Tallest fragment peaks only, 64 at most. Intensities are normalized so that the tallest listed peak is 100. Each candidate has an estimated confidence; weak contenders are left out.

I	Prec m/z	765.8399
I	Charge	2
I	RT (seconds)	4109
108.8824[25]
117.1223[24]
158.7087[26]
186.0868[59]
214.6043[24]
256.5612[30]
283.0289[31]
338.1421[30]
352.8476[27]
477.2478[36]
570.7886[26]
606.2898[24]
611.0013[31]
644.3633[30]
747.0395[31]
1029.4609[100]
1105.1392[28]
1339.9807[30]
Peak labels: 477.2478 -> y4 | 606.2898 -> y5 +E | 1029.4609 -> y8 +PYY | 186.0868 -> b2 +AN
Best hit: ANNMAPYYEGLC(+57.02)K
Confidence: 90%
Chemical formula: C66H99N17O21S2
Calculated monoisotopic mass: 1529.6643 Da
Precursor error: +0.6 ppm
Intensity explained: 36%
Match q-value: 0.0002

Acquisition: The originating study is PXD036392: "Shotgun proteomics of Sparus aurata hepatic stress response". Origin (species): Sparus aurata. The protein sample was treated with trypsin for digestion. Instrument for these spectra: Q Exactive.